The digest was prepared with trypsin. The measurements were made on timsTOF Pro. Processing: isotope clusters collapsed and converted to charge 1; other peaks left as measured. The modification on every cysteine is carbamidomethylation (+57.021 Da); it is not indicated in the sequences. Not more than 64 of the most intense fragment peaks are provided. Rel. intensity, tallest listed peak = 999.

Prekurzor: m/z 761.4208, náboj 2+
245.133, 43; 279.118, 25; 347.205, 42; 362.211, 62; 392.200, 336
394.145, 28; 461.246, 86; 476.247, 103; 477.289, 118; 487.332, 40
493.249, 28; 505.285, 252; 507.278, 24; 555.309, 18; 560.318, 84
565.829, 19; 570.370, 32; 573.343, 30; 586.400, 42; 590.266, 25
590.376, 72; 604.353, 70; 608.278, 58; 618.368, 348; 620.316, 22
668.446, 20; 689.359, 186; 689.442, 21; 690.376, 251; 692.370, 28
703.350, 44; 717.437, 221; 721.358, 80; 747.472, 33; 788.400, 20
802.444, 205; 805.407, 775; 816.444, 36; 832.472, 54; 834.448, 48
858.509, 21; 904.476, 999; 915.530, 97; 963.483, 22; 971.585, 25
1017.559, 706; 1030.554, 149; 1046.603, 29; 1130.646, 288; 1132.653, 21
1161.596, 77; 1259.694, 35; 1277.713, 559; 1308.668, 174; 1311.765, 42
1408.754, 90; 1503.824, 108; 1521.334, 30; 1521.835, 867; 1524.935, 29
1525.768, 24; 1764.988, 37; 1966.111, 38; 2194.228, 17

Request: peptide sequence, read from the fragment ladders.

With m/z 761.4208 and charge 2+, the precursor has a neutral mass of 1520.827 Da.

y series, read from the C-terminus, beginning at water plus a proton (19.018):
y? 347.205: +328.187 = an unassigned stretch
y? 476.247: +129.042 = E
y? 690.376: +214.129 = a mass that would fit L/I + T
y? 805.407: +115.031 = D
y? 904.476: +99.069 = V
y? 1017.559: +113.083 = L/I
y? 1130.646: +113.087 = L/I
y? 1277.713: +147.067 = F
y? 1408.754: +131.041 = M
Subtracting the last y ion from MH+: 113.08 = L/I

Beginning at a proton (1.007), read the b ions from the N-terminus:
b2 245.133: +244.126 = a mass that would fit F + P, or L/I + M
b3 392.200: +147.067 = F
b4 505.285: +113.085 = L/I
b5 618.368: +113.083 = L/I
b6 717.437: +99.069 = V
b7 832.472: +115.035 = D
b? 1046.603: +214.131 = a mass that would fit L/I + T

The steps fix LMFLLVD[214.131]E[328.187], where a mass stands for residues that they leave open. Mass does not tell L from I, so L stands for either.

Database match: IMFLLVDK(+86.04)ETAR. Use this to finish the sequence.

214.131 = K(+86.04) (calculated 214.132)
328.187 = TAR (calculated 328.186)
Peptide mass: 1520.827 Da (calculated).

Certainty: probable, 90%
Fragment assignments:
* 245.133 = b2
* 279.118 = MF internal
* 347.205 = y3
* 392.200 = b3
* 476.247 = y4
* 477.289 = a4
* 505.285 = b4
* 565.829 = y9²⁺
* 590.376 = a5
* 618.368 = b5
* 689.442 = a6
* 690.376 = y5
* 717.437 = b6
* 805.407 = y6
* 832.472 = b7
* 904.476 = y7
* 1017.559 = y8
* 1046.603 = b8
* 1130.646 = y9
* 1259.694 = y10-H2O
* 1277.713 = y10
* 1408.754 = y11
* 1521.835 = precursor